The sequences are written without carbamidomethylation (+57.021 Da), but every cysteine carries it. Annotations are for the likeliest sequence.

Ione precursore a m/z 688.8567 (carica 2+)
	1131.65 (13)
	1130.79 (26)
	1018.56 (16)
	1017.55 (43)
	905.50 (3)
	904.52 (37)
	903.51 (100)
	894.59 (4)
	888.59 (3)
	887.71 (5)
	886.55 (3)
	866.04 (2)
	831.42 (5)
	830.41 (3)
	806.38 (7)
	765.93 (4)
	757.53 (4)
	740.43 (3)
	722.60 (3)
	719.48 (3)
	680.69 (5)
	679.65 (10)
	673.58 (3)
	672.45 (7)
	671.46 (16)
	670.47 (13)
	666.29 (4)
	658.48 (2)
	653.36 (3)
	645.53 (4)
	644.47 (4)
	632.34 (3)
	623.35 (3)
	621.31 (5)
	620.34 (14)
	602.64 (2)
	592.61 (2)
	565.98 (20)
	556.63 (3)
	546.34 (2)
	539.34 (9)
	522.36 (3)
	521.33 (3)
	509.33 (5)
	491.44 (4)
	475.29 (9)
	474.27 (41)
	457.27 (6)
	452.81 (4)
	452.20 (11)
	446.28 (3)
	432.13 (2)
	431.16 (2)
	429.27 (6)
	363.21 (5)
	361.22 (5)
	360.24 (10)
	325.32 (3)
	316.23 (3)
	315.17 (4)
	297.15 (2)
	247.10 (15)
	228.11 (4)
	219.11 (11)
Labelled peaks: 363.21 y3 +SEK; 620.34 y5 +EQ; 719.48 y6 +V; 806.38 y7 +S; 903.51 y8 +P; 452.20 y8^2; 1017.55 y9 +N; 509.33 y9^2; 1130.79 y10 +I; 565.98 y10^2; 247.10 b2 +FV; 360.24 b3 +I; 474.27 b4 +N; 658.48 b6 +PS; 757.53 b7 +V; 886.55 b8 +E; 457.27 b4-17; 740.43 b7-17; 219.11 a2; 446.28 a4; 679.65 p-18^2; 475.29 b4 iso1; 621.31 y5 iso1; 904.52 y8 iso1; 1018.56 y9 iso1; 1131.65 y10 iso1
Plausible peptides:
  FVINPSVEQSEK - almost certain
Mods: none; Chemical formula: C61H97N15O21; Bond coverage: 8 of 11; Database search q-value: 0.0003; Protein match: Polyribonucleotide nucleotidyltransferase (pnp, A0A7V9Z4M6); Residues: 161-172; Measured neutral mass: 1375.699 Da; Residues whose order the peaks leave open: F1-V2, S10-K12

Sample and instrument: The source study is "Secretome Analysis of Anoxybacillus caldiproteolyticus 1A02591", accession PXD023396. Source organism: Thermaerobacillus caldiproteolyticus. Experimental condition: strain: 1A02591; material: culture supernatant (secretome); medium: casein medium (0.3% casein, 0.2% yeast extract, artificial seawater, pH 7.5); time: 12 h growth at 55°C; extract: TCA/acetone precipitated proteins, trypsin digest; genome: JAEILW000000000. Digestion protease: trypsin. How were the spectra acquired? On LTQ Orbitrap Elite, using CID. Fragment masses are of low resolution, good to about 0.5 m/z.